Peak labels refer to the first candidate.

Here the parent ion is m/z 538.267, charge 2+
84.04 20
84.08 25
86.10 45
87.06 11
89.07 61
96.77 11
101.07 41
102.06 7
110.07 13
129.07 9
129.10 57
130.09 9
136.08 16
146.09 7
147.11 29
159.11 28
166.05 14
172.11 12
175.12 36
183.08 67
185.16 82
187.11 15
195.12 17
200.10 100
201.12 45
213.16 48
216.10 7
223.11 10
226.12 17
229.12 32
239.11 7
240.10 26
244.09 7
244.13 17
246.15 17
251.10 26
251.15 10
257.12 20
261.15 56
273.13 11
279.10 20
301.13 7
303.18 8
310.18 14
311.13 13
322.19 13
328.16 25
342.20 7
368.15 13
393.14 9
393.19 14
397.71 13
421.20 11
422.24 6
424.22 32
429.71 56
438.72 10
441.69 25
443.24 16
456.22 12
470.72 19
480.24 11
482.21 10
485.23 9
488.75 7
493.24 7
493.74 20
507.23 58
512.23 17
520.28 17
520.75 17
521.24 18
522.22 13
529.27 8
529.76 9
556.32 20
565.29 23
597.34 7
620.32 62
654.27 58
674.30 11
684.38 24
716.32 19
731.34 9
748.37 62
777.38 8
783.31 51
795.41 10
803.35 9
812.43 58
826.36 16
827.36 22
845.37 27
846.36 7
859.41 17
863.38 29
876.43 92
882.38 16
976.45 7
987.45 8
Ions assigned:
y1 175.12
y2 246.15
y3 393.19
y4 507.23
y5 620.32
y6 748.37
y7 876.43
y7++ 438.72
b2 200.10
b3 328.16
b4 456.22
y4-CH4SO 443.24
y5-CH4SO 556.32
y6-CH4SO 684.38
y6-NH3 731.34
y7-CH4SO 812.43
y7-NH3 859.41
b2-NH3 183.08
b3-NH3 311.13
a2 172.11
prec-H2O++ 529.27
Imm-Q-NH3 84.04
Imm-L/I 86.10
Imm-N 87.06
Imm-Q 101.07
ID: AQQQLNM[Oxidation]AR (99%)
Mods: oxidation on M7
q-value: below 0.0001
Precursor neutral mass: 1074.519 Da

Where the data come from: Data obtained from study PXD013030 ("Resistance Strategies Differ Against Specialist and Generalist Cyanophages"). Experimental condition: organism: Synechococcus; treatment: cyanophage infection. Protein digestion was performed with trypsin. Data were collected with HCD fragmentation on Q Exactive.